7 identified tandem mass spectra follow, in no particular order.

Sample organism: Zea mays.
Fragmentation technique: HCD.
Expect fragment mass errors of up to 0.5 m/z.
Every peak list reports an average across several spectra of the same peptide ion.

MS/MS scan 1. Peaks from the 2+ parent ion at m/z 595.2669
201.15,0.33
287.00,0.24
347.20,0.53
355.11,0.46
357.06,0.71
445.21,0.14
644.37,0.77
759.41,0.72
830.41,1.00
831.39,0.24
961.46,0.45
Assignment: NNMADISPN[+0.9840]GR
Posterior probability: 0.99
Other contenders: none
PTMs: deamidation on N9; Theoretical neutral mass: 1188.5193 Da; Cleavages seen: 5 of 10
Identified fragments:
201.15,0.33 a2
287.00,0.24 none
347.20,0.53 y3
355.11,0.46 none
357.06,0.71 none
445.21,0.14 none
644.37,0.77 y6
759.41,0.72 y7
830.41,1.00 y8
831.39,0.24 y8+i
961.46,0.45 y9

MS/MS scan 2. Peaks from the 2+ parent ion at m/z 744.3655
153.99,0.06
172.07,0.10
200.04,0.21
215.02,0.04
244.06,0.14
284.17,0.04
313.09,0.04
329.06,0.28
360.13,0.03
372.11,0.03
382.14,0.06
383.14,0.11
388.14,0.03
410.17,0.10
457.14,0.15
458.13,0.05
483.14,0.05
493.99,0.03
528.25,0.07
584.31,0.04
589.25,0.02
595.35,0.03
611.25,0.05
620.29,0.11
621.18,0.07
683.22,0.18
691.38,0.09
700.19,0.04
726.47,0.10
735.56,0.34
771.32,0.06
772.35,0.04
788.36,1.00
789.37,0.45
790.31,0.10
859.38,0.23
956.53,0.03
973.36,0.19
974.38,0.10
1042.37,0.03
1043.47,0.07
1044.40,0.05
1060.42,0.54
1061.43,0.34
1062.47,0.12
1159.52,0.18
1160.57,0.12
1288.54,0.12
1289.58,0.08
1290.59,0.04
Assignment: QAEVSNAPAYGRPQ
Posterior probability: 0.99
Other contenders: none
PTMs: none; Theoretical neutral mass: 1486.7165 Da; Cleavages seen: 10 of 13
Identified fragments:
153.99,0.06 none
172.07,0.10 a2
200.04,0.21 b2
215.02,0.04 none
244.06,0.14 y2
284.17,0.04 none
313.09,0.04 none
329.06,0.28 b3
360.13,0.03 none
372.11,0.03 none
382.14,0.06 y3-H2O
383.14,0.11 y3-NH3
388.14,0.03 none
410.17,0.10 b4-H2O
457.14,0.15 y4
458.13,0.05 y4+i
483.14,0.05 none
493.99,0.03 none
528.25,0.07 none
584.31,0.04 none
589.25,0.02 none
595.35,0.03 none
611.25,0.05 b6-H2O
620.29,0.11 y5
621.18,0.07 none
683.22,0.18 b7-NH3
691.38,0.09 y6
700.19,0.04 b7
726.47,0.10 none
735.56,0.34 parent-H2O^2
771.32,0.06 y7-NH3
772.35,0.04 none
788.36,1.00 y7
789.37,0.45 y7+i
790.31,0.10 none
859.38,0.23 y8
956.53,0.03 y9-NH3
973.36,0.19 y9
974.38,0.10 y9+i
1042.37,0.03 y10-H2O
1043.47,0.07 y10-NH3
1044.40,0.05 y10-NH3+i
1060.42,0.54 y10
1061.43,0.34 y10+i
1062.47,0.12 none
1159.52,0.18 y11
1160.57,0.12 y11+i
1288.54,0.12 y12
1289.58,0.08 y12+i
1290.59,0.04 none

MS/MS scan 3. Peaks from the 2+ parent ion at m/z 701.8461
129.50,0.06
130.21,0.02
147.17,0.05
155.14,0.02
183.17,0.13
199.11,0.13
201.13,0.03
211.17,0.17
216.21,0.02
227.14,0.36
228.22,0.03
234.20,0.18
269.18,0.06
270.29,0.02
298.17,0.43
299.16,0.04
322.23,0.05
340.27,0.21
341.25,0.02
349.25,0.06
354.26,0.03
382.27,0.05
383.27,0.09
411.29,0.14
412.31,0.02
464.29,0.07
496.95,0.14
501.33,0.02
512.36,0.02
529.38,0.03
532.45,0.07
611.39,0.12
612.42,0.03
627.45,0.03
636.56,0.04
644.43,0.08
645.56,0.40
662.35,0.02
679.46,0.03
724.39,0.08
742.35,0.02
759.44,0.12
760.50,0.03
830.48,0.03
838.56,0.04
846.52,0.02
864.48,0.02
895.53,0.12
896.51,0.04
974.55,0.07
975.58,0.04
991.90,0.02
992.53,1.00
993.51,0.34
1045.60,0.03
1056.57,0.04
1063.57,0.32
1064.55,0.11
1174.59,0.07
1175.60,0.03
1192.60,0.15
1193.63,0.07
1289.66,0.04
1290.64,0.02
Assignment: LPEAPGNLFDDSK
Posterior probability: 0.99
Other contenders: none
PTMs: none; Theoretical neutral mass: 1401.6776 Da; Cleavages seen: 12 of 12
Identified fragments:
129.50,0.06 none
130.21,0.02 y1-NH3
147.17,0.05 y1
155.14,0.02 none
183.17,0.13 a2
199.11,0.13 none
201.13,0.03 none
211.17,0.17 b2
216.21,0.02 y2-H2O
227.14,0.36 none
228.22,0.03 none
234.20,0.18 y2
269.18,0.06 none
270.29,0.02 none
298.17,0.43 none
299.16,0.04 none
322.23,0.05 b3-H2O
340.27,0.21 b3
341.25,0.02 none
349.25,0.06 y3
354.26,0.03 none
382.27,0.05 none
383.27,0.09 a4
411.29,0.14 b4
412.31,0.02 b4+i
464.29,0.07 y4
496.95,0.14 y9^2
501.33,0.02 none
512.36,0.02 none
529.38,0.03 none
532.45,0.07 y10^2
611.39,0.12 y5
612.42,0.03 y5+i
627.45,0.03 none
636.56,0.04 none
644.43,0.08 none
645.56,0.40 y12^2
662.35,0.02 b7-NH3
679.46,0.03 b7
724.39,0.08 y6
742.35,0.02 none
759.44,0.12 none
760.50,0.03 none
830.48,0.03 none
838.56,0.04 y7
846.52,0.02 none
864.48,0.02 none
895.53,0.12 y8
896.51,0.04 y8+i
974.55,0.07 y9-H2O
975.58,0.04 none
991.90,0.02 none
992.53,1.00 y9
993.51,0.34 y9+i
1045.60,0.03 y10-H2O
1056.57,0.04 none
1063.57,0.32 y10
1064.55,0.11 y10+i
1174.59,0.07 y11-H2O
1175.60,0.03 none
1192.60,0.15 y11
1193.63,0.07 y11+i
1289.66,0.04 y12
1290.64,0.02 y12+i

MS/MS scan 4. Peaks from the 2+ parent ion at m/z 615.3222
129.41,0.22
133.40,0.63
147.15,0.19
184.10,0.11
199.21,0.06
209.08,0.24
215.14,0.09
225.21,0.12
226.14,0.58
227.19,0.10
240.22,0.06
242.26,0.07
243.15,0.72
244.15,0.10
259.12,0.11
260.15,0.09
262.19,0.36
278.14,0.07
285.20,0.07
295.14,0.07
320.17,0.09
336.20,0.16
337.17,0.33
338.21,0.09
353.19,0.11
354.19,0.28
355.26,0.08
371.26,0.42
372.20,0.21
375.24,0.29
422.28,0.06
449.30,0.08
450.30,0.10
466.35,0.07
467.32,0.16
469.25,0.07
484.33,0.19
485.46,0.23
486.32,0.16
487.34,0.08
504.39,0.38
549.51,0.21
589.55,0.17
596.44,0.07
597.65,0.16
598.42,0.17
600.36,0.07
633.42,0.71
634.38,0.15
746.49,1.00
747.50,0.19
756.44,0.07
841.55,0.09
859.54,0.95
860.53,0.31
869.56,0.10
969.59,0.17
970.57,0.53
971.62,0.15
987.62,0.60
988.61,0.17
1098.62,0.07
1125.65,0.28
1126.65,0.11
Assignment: NQQLIEELDK
Posterior probability: 0.99
Other contenders: none
PTMs: none; Theoretical neutral mass: 1228.6299 Da; Cleavages seen: 8 of 9
Identified fragments:
129.41,0.22 none
133.40,0.63 none
147.15,0.19 y1
184.10,0.11 none
199.21,0.06 none
209.08,0.24 none
215.14,0.09 a2
225.21,0.12 b2-H2O
226.14,0.58 b2-NH3
227.19,0.10 none
240.22,0.06 none
242.26,0.07 none
243.15,0.72 b2
244.15,0.10 none
259.12,0.11 none
260.15,0.09 none
262.19,0.36 y2
278.14,0.07 none
285.20,0.07 none
295.14,0.07 none
320.17,0.09 none
336.20,0.16 none
337.17,0.33 none
338.21,0.09 none
353.19,0.11 b3-H2O
354.19,0.28 b3-NH3
355.26,0.08 b3-NH3+i
371.26,0.42 b3
372.20,0.21 none
375.24,0.29 y3
422.28,0.06 none
449.30,0.08 none
450.30,0.10 none
466.35,0.07 b4-H2O
467.32,0.16 b4-NH3
469.25,0.07 none
484.33,0.19 b4
485.46,0.23 y8-H2O^2
486.32,0.16 none
487.34,0.08 none
504.39,0.38 y4
549.51,0.21 y9-H2O^2
589.55,0.17 none
596.44,0.07 none
597.65,0.16 none
598.42,0.17 none
600.36,0.07 none
633.42,0.71 y5
634.38,0.15 y5+i
746.49,1.00 y6
747.50,0.19 y6+i
756.44,0.07 none
841.55,0.09 y7-H2O
859.54,0.95 y7
860.53,0.31 y7+i
869.56,0.10 none
969.59,0.17 y8-H2O
970.57,0.53 y8-NH3
971.62,0.15 y8-NH3+i
987.62,0.60 y8
988.61,0.17 y8+i
1098.62,0.07 y9-NH3
1125.65,0.28 none
1126.65,0.11 none

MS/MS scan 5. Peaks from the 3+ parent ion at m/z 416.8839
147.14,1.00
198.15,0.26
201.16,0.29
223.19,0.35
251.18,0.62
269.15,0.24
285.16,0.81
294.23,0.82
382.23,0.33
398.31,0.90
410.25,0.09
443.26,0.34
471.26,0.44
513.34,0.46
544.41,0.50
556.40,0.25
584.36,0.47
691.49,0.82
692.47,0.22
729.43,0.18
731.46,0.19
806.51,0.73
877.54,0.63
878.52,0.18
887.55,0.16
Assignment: LSGNADFHLFK
Posterior probability: 0.99
Other contenders: none
PTMs: none; Theoretical neutral mass: 1247.6299 Da; Cleavages seen: 7 of 10; Organism: Zea mays
Identified fragments:
147.14,1.00 y1
198.15,0.26 none
201.16,0.29 b2
223.19,0.35 none
251.18,0.62 none
269.15,0.24 none
285.16,0.81 none
294.23,0.82 y2
382.23,0.33 none
398.31,0.90 none
410.25,0.09 none
443.26,0.34 b5
471.26,0.44 none
513.34,0.46 none
544.41,0.50 y4
556.40,0.25 none
584.36,0.47 none
691.49,0.82 y5
692.47,0.22 y5+i
729.43,0.18 none
731.46,0.19 none
806.51,0.73 y6
877.54,0.63 y7
878.52,0.18 y7+i
887.55,0.16 none

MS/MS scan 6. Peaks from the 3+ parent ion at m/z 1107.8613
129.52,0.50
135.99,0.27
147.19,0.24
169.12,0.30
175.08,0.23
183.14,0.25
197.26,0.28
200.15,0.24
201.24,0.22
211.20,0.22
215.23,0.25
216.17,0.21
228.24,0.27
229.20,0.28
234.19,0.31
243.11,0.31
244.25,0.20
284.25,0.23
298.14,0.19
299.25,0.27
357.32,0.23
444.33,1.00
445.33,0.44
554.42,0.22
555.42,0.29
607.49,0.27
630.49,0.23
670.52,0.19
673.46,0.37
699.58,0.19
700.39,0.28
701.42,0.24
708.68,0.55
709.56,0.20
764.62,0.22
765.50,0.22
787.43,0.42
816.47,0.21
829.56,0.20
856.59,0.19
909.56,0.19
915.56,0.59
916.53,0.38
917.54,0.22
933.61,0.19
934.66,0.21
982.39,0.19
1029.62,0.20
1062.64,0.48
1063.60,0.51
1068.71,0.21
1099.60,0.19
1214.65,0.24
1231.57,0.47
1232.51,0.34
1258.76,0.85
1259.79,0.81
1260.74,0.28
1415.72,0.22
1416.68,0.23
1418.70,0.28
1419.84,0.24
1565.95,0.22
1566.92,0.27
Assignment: NLAGGSNDGNSDELALEVFC[+57.0215]PVFGASQQPISK
Posterior probability: 0.90
Other contenders: none
PTMs: carbamidomethylation on C20; Theoretical neutral mass: 3320.5619 Da; Cleavages seen: 15 of 31
Identified fragments:
129.52,0.50 none
135.99,0.27 none
147.19,0.24 y1
169.12,0.30 none
175.08,0.23 none
183.14,0.25 none
197.26,0.28 none
200.15,0.24 a2
201.24,0.22 none
211.20,0.22 b2-NH3
215.23,0.25 none
216.17,0.21 none
228.24,0.27 b2
229.20,0.28 none
234.19,0.31 y2
243.11,0.31 none
244.25,0.20 none
284.25,0.23 none
298.14,0.19 none
299.25,0.27 b3
357.32,0.23 none
444.33,1.00 y4
445.33,0.44 none
554.42,0.22 y5-H2O
555.42,0.29 y5-NH3
607.49,0.27 none
630.49,0.23 none
670.52,0.19 none
673.46,0.37 none
699.58,0.19 none
700.39,0.28 y6
701.42,0.24 none
708.68,0.55 none
709.56,0.20 none
764.62,0.22 none
765.50,0.22 none
787.43,0.42 y7
816.47,0.21 none
829.56,0.20 b17^2
856.59,0.19 none
909.56,0.19 none
915.56,0.59 y9
916.53,0.38 y9+i
917.54,0.22 none
933.61,0.19 none
934.66,0.21 none
982.39,0.19 none
1029.62,0.20 none
1062.64,0.48 y10
1063.60,0.51 none
1068.71,0.21 none
1099.60,0.19 none
1214.65,0.24 none
1231.57,0.47 b13
1232.51,0.34 b13+i
1258.76,0.85 y12
1259.79,0.81 y12+i
1260.74,0.28 none
1415.72,0.22 b15
1416.68,0.23 b15+i
1418.70,0.28 y13
1419.84,0.24 y13+i
1565.95,0.22 y14
1566.92,0.27 none

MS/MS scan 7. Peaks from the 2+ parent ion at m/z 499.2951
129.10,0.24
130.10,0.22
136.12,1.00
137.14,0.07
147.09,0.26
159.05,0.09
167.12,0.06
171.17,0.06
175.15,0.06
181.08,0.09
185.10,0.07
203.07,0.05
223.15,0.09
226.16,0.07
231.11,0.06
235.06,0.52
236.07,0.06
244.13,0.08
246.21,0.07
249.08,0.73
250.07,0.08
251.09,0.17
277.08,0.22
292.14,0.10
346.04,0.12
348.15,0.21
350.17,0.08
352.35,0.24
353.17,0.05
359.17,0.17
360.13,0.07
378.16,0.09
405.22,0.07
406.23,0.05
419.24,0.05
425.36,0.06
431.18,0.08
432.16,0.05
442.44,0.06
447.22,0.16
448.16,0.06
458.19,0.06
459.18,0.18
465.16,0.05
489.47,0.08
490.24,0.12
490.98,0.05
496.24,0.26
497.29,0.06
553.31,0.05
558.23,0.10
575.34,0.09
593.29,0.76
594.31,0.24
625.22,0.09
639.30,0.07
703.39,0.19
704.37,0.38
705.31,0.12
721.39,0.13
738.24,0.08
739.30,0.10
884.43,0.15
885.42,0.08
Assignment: LYQPHLVK
Posterior probability: 0.99
Other contenders: none
PTMs: none; Theoretical neutral mass: 996.5757 Da; Cleavages seen: 7 of 7
Identified fragments:
129.10,0.24 y1-H2O
130.10,0.22 none
136.12,1.00 immonium Y
137.14,0.07 none
147.09,0.26 y1
159.05,0.09 none
167.12,0.06 none
171.17,0.06 none
175.15,0.06 none
181.08,0.09 none
185.10,0.07 none
203.07,0.05 none
223.15,0.09 none
226.16,0.07 none
231.11,0.06 none
235.06,0.52 none
236.07,0.06 none
244.13,0.08 none
246.21,0.07 y2
249.08,0.73 a2
250.07,0.08 none
251.09,0.17 none
277.08,0.22 b2
292.14,0.10 none
346.04,0.12 none
348.15,0.21 none
350.17,0.08 none
352.35,0.24 none
353.17,0.05 none
359.17,0.17 y3
360.13,0.07 none
378.16,0.09 none
405.22,0.07 b3
406.23,0.05 none
419.24,0.05 none
425.36,0.06 none
431.18,0.08 none
432.16,0.05 none
442.44,0.06 none
447.22,0.16 none
448.16,0.06 none
458.19,0.06 none
459.18,0.18 none
465.16,0.05 none
489.47,0.08 none
490.24,0.12 parent-H2O^2
490.98,0.05 none
496.24,0.26 y4
497.29,0.06 y4+i
553.31,0.05 none
558.23,0.10 none
575.34,0.09 y5-H2O
593.29,0.76 y5
594.31,0.24 y5+i
625.22,0.09 none
639.30,0.07 b5
703.39,0.19 y6-H2O
704.37,0.38 y6-NH3
705.31,0.12 y6-NH3+i
721.39,0.13 y6
738.24,0.08 none
739.30,0.10 none
884.43,0.15 y7
885.42,0.08 y7+i